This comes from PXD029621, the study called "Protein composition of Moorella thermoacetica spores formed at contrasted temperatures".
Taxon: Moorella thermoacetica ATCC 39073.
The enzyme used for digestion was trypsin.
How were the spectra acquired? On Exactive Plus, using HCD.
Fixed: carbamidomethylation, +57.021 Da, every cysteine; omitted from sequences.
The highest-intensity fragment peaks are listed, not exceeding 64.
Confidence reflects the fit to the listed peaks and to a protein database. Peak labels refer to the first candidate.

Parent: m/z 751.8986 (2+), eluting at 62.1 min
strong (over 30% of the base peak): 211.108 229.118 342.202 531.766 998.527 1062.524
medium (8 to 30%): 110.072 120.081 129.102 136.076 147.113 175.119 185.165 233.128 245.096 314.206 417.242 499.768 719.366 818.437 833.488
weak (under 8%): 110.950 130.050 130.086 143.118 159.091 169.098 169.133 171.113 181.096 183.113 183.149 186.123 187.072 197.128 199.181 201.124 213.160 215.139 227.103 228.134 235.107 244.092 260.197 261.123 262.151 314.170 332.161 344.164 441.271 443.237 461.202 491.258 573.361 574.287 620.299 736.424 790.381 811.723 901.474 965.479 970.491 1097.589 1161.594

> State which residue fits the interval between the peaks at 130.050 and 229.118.
The spacing of 99.068 matches valine (V), whose residue mass is 99.068.

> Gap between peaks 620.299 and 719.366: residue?
It works out to 99.067, which fits valine (V) (residue mass 99.068).

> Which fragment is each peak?
175.12 y1, 262.15 y2, 491.26 y4, 620.30 y5, 719.37 y6, 818.44 y7, 965.48 y8, 1062.52 y9, 531.77 y9++, 1161.59 y10, 130.05 b1, 229.12 b2, 342.20 b3, 441.27 b4, 901.47 y8-CH4SO, 998.53 y9-CH4SO, 499.77 y9-CH4SO++, 1097.59 y10-CH4SO, 211.11 b2-H2O, 201.12 a2, 314.21 a3, 169.13 VP-CO internal, 185.17 VL-CO internal, 197.13 VP internal, 213.16 VL internal, 245.10 PM[Oxidation] internal, 344.16 VPM[Oxidation] internal

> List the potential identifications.
[Acetyl]-SVLVPM[Oxidation]VVEQTSR
Confidence: 0.99

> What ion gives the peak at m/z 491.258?
The signal at m/z 491.258 is annotated y4: the last 4 residues (QTSR), charge 1+.